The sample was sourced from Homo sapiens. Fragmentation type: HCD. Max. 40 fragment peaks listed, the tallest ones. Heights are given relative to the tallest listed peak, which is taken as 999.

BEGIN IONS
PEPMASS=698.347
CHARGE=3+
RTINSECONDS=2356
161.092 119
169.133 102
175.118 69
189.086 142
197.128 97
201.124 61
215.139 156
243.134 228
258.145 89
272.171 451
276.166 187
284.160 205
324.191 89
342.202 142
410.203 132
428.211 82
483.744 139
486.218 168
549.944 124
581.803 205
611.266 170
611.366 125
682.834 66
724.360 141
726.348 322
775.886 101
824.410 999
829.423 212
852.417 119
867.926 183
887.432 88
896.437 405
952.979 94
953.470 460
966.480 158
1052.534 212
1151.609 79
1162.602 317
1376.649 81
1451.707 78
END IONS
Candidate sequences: {"TSLGSPVSSDPVHMSPLEPR": 0.99}
Mods: none
Formula: C89H145N25O31S
Theoretical neutral mass: 2092.0259 Da
Cleavages seen: 12 of 19
Protein: Neural proliferation differentiation and control protein 1 (NPDC1, Q9NQX5)
Location: 157-176
Precursor neutral mass: 2092.019 Da
Stretches of unproven order: T1-S2, S9-D10, P11-V12, M14-E18
Peak assignments: 824.410: y15++, 272.171: y2, 896.437: y17++, 726.348: y13++, 1162.602: y10, 243.134: internal-LE, 829.423: y7, 581.803: y10++, 284.160: b3-H2O, 867.926: y16++, 486.218: internal-PVSSD, 966.480: y8, 215.139: internal-LE-CO, 189.086: b2, 483.744: y8++, 161.092: a2, 169.133: internal-PV-CO, 775.886: y14++, 197.128: internal-PV, 952.979: y18++, 258.145: internal-SLG, 887.432: y17-H2O++, 428.211: b5-H2O, 175.118: y1, 682.834: y12++, 201.124: internal-SL